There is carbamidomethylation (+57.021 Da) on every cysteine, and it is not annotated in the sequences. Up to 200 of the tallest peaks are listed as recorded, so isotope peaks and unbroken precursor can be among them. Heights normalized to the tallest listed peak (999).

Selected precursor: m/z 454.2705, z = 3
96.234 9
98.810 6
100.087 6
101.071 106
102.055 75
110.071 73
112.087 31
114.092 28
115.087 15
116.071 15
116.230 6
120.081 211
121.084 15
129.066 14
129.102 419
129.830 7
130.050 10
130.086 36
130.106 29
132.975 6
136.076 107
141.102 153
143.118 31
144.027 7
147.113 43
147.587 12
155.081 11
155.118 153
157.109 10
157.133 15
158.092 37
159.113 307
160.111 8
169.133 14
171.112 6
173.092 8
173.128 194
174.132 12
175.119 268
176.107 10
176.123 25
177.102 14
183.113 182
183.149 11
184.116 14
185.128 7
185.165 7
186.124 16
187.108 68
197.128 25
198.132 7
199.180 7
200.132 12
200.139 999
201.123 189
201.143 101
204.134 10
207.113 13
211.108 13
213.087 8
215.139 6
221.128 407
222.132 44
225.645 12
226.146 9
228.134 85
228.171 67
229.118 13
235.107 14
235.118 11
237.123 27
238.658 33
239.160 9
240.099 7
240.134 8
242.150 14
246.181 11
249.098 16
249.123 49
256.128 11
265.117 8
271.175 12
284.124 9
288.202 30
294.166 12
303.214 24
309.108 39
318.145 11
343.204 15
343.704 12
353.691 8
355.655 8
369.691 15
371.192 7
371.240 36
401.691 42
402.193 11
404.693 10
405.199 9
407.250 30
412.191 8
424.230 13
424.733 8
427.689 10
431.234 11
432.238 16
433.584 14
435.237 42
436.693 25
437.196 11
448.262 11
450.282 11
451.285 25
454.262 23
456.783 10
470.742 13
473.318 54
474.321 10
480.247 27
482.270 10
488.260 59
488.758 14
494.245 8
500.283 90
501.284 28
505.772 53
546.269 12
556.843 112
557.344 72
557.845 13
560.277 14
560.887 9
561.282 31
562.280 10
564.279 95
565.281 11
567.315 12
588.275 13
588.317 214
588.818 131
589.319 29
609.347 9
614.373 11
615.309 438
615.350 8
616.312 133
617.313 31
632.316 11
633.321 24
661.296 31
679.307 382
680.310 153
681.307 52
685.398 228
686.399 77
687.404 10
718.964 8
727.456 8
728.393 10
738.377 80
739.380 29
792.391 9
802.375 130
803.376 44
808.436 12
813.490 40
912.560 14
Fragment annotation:
221.128 a2
175.119 y1
685.398 y6
120.081 imm(F)
556.843 y10++
686.399 y6 isotope
557.344 y10++ isotope
473.318 y4
249.123 b2
222.132 a2 isotope
813.490 y7
158.092 y1-NH3
112.087 imm(R-NH3)
407.250 y7++
176.123 y1 isotope
303.214 y2
343.204 y6++
121.084 imm(F) isotope
912.560 y8
557.845 y10++ 2nd isotope
343.704 y6++ isotope
448.262 precursor-H2O+++
318.145 b3-H2O
456.783 y8++
474.321 y4 isotope
157.109 y1-H2O
687.404 y6 2nd isotope
284.124 PDA internal
Candidate peptides:
1. TFSIVKPDAVKR	secure
Mods: none; Theoretical neutral mass: 1359.7874 Da; Explained intensity: 21%; Bond coverage: 7 of 11; Precursor neutral mass: 1359.790 Da; Order taken from the database: T1-F2, S3-I4, P7-D8, A9-V10
Probable co-eluting peptide: NIDEM(ox)LR/2 at m/z 453.72, with b2 228.134, y2 288.202, y3 435.237, y4 564.279, y5 679.307, y6 792.391

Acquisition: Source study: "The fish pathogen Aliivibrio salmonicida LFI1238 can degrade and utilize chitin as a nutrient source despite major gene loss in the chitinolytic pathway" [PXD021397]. Species: Aliivibrio salmonicida LFI1238. Recorded for this sample: strain: LFI1238; medium: minimal medium with 1% beta-chitin as sole carbon source; time: mid-exponential phase. The protease here was trypsin. Which instrument and fragmentation? Q Exactive and HCD.